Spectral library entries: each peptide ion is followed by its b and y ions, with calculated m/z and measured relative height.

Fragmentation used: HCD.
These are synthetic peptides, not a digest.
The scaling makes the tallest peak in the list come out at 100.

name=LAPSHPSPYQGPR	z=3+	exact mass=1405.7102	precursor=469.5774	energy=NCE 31
MZ	Relative intensity (%)	Annotation
175.119	16.0	y1
185.128	35.9	b2
272.172	6.2	y2
329.193	12.9	y3
359.188	16.9	y6++
451.230	9.7	y8++
457.252	17.2	y4
519.759	29.6	y9++
563.275	9.5	y10++
611.802	96.3	y11++
620.315	10.2	y5
647.320	31.6	y12++
717.368	22.5	y6
804.400	10.8	y7
901.453	100.0	y8
//

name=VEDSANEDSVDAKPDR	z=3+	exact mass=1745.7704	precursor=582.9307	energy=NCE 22
MZ	Relative intensity (%)	Annotation
175.119	1.5	y1
229.118	33.4	b2
293.669	1.7	y5++
344.145	6.7	b3
387.199	2.7	y3
431.177	2.1	b4
444.233	1.3	y8++
501.746	2.4	y9++
502.214	2.3	b5
566.267	3.1	y10++
586.331	4.7	y5
623.289	10.9	y11++
658.807	9.8	y12++
702.323	15.6	y13++
759.837	100.0	y14++
824.358	20.5	y15++
//

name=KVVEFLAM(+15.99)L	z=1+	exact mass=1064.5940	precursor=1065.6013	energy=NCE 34
MZ	Relative intensity (%)	Annotation
228.171	8.0	b2
279.137	43.3	y2
327.239	19.7	b3
350.174	32.3	y3
456.282	26.6	b4
463.258	14.8	y4
603.350	67.0	b5
716.434	100.0	b6
787.471	96.4	b7
934.507	22.2	b8
//